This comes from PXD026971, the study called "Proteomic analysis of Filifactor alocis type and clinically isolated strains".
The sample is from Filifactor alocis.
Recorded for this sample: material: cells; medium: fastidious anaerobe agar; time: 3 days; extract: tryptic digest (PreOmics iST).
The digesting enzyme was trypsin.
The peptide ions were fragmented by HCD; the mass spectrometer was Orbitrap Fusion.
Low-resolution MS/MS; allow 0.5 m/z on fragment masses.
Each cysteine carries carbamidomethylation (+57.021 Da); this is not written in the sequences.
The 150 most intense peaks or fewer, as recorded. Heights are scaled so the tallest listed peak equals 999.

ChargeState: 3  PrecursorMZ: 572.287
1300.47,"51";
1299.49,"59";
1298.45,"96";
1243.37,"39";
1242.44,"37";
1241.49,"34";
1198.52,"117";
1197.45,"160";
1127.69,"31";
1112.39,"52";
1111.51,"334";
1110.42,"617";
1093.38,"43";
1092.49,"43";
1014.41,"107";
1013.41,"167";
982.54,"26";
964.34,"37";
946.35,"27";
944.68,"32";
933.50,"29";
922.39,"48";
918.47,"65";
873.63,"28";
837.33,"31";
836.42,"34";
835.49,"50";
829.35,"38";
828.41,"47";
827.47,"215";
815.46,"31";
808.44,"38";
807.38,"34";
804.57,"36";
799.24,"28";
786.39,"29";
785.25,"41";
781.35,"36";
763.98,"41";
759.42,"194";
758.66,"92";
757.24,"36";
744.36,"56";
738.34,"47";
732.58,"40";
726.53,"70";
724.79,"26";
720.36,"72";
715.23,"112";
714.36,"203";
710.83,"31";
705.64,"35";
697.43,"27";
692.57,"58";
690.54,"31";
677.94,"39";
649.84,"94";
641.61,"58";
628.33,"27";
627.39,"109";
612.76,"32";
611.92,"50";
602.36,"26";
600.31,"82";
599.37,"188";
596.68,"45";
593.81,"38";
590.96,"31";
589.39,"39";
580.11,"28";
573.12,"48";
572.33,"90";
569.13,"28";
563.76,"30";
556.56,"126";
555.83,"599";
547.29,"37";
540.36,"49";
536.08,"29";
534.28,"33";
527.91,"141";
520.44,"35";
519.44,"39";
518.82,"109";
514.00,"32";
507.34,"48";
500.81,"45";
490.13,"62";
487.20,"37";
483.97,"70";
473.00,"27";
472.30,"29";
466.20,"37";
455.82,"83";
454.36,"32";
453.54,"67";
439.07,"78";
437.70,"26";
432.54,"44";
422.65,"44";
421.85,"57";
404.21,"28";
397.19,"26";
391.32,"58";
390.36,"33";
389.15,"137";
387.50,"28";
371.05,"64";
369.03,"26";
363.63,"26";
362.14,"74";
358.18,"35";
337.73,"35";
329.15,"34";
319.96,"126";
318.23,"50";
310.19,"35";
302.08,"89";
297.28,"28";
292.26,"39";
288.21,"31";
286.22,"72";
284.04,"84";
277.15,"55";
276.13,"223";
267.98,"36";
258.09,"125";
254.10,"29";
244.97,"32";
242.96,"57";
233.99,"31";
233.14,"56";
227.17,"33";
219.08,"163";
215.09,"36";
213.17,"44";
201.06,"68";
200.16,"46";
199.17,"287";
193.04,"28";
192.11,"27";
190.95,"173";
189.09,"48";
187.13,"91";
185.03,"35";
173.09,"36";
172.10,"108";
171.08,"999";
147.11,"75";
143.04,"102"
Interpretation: VVSMTSPWLSHVDEK
Match confidence: near certain
Molecular formula: C76H119N19O24S | Monoisotopic mass: 1713.8396 Da | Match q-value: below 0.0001 | Protein: Phosphoribosylamine--glycine ligase (purD, D6GSD6) | Location: 1546-1560 | Species: Filifactor alocis
Assignments: 147.11: y1 +K, 276.13: y2 +E, 391.32: y3 +D, 627.39: y5 +HV, 714.36: y6 +S, 827.47: y7 +L, 1013.41: y8 +W, 1110.42: y9 +P, 555.83: y9^2, 1197.45: y10 +S, 599.37: y10^2, 1298.45: y11 +T, 649.84: y11^2, 758.66: y13^2 +SM, 199.17: b2 +VV, 286.22: b3 +S, 171.08: a2, 389.15: a4, 258.09: a3 or y2-H2O, 628.33: y5 isotope, 715.23: y6 isotope, 828.41: y7 isotope, 1014.41: y8 isotope, 1111.51: y9 isotope, 1198.52: y10 isotope, 1299.49: y11 isotope